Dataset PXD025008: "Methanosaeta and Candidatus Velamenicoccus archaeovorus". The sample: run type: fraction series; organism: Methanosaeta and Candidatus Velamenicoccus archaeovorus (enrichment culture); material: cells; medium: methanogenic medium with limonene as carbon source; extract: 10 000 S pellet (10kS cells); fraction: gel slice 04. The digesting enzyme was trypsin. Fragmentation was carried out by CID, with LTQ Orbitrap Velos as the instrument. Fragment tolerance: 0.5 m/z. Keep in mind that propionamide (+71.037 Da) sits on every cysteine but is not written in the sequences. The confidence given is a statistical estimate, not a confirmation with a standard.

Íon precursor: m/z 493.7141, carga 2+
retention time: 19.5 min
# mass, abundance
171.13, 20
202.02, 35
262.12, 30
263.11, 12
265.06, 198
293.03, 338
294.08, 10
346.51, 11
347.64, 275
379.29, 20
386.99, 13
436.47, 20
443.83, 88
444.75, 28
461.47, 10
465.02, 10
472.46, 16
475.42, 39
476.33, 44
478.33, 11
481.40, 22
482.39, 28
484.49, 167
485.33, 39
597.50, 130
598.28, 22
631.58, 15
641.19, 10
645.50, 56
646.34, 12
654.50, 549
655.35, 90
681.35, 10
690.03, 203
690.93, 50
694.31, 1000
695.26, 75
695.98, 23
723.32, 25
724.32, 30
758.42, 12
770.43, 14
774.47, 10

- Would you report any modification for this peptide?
  No, there is none to report.

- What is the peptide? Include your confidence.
  YEPDYGSR
Estimated confidence: high, 98%
Alternative assignments: none in contention

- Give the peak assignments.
  y6	694.31
b2	293.03
y6^2	347.64
a2	265.06
prec-18^2	484.49
y5	597.50
y6 isotope	695.26
y2	262.12
y4	482.39

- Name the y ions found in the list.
  y2, y4, y5 and y6.

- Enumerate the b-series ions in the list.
  b2.